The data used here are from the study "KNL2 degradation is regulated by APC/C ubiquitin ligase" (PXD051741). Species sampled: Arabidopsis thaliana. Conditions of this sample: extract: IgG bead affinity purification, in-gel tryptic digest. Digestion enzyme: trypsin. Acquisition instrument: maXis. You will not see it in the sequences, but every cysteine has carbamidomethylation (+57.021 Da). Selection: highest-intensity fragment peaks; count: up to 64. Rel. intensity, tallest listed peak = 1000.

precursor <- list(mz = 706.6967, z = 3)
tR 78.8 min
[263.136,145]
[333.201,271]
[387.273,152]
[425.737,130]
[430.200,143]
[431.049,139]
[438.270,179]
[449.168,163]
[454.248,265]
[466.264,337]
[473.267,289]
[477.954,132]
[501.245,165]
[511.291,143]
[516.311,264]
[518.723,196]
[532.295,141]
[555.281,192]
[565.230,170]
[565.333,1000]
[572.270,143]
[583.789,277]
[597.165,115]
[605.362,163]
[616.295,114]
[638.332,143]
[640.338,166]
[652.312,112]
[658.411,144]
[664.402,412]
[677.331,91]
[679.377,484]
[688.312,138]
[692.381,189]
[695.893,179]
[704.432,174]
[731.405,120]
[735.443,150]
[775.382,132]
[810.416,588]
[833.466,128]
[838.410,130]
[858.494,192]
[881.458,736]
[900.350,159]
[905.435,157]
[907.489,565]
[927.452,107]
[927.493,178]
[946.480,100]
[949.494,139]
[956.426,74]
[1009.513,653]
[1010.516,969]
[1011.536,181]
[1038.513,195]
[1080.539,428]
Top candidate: (+26)-VSGPVVVADGMAGAAMYELVR
P(correct): 80%
Peak identities: y3 (387.27), a5 (438.27), b5 (466.26), y4 (516.31), b6 (565.33), b7 (664.40), y5 (679.38), b8 (735.44), y6 (810.42), y7 (881.46), b10 (907.49), y9 (1009.51), b11 (1038.51), y10 (1080.54)